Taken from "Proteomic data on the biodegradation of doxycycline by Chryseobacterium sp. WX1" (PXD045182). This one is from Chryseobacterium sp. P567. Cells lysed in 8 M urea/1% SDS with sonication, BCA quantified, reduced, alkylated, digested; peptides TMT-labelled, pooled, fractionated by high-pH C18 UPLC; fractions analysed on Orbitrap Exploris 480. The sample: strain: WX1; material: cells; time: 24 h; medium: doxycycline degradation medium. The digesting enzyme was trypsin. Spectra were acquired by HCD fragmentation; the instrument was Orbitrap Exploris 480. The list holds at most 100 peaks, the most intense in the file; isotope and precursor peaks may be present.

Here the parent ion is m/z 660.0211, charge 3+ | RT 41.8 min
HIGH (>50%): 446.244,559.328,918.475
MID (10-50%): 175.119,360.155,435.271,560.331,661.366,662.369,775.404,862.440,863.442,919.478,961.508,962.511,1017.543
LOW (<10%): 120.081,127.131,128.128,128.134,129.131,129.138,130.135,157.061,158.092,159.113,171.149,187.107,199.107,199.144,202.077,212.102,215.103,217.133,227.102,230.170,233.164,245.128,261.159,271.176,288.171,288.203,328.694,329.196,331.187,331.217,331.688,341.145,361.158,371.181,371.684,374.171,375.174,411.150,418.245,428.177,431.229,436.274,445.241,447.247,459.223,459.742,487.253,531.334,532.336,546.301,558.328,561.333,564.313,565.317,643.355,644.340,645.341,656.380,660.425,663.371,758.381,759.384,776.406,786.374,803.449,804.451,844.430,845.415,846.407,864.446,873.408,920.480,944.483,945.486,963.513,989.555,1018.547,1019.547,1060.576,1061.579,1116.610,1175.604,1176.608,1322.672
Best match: (tmt)-TN(deam)IPFDVVSNPEFLR
Confidence: 0.99
Molecular formula: C88[13C]4H141N20[15N]O27
Calculated monoisotopic mass: 1977.0410 Da
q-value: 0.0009
Protein match: UDP-glucose 6-dehydrogenase (EU348_17260, A0A411DR17)
Location: 138-152
Order not shown by the fragments: none
Ion assignments: {"120.081": "Imm-F", "127.131": "reporter", "128.128": "reporter", "128.134": "reporter", "129.131": "reporter", "129.138": "reporter", "130.135": "reporter", "158.092": "y1-NH3", "159.113": "VS-CO internal", "171.149": "VV-CO internal", "175.119": "y1", "187.107": "VS internal", "199.107": "PE-CO internal", "199.144": "VV internal", "212.102": "NP internal", "215.103": "DV internal", "217.133": "PF-CO internal", "227.102": "PE internal", "230.170": "intact tag", "233.164": "FL-CO internal", "245.128": "PF internal", "261.159": "FL internal", "271.176": "y2-NH3", "288.203": "y2", "331.187": "y5^2+", "331.217": "b1", "331.688": "y5^2+ isotope", "341.145": "NPE internal", "360.155": "PFD internal", "361.158": "PFD internal isotope", "374.171": "PEF internal", "375.174": "PEF internal isotope", "418.245": "a2", "428.177": "SNPE internal", "435.271": "y3", "436.274": "y3 isotope", "446.244": "b2", "447.247": "b2 isotope", "459.223": "PFDV internal", "487.253": "PEFL internal", "531.334": "a3", "532.336": "a3 isotope", "546.301": "y4-H2O", "559.328": "b3", "560.331": "b3 isotope", "561.333": "b3 2nd isotope", "564.313": "y4", "565.317": "y4 isotope", "643.355": "y5-H2O", "644.340": "y5-NH3", "645.341": "y5-NH3 isotope", "656.380": "b4", "758.381": "y6-NH3", "759.384": "y6-NH3 isotope", "775.404": "y6", "776.406": "y6 isotope", "803.449": "b5", "804.451": "b5 isotope", "844.430": "y7-H2O", "845.415": "y7-NH3", "862.440": "y7", "863.442": "y7 isotope", "864.446": "y7 2nd isotope", "918.475": "b6", "919.478": "b6 isotope", "920.480": "b6 2nd isotope", "944.483": "y8-NH3", "945.486": "y8-NH3 isotope", "961.508": "y8", "962.511": "y8 isotope", "963.513": "y8 2nd isotope", "989.555": "a7", "1017.543": "b7", "1018.547": "b7 isotope", "1019.547": "b7 2nd isotope", "1060.576": "y9", "1061.579": "y9 isotope", "1116.610": "b8", "1175.604": "y10", "1176.608": "y10 isotope", "1322.672": "y11"}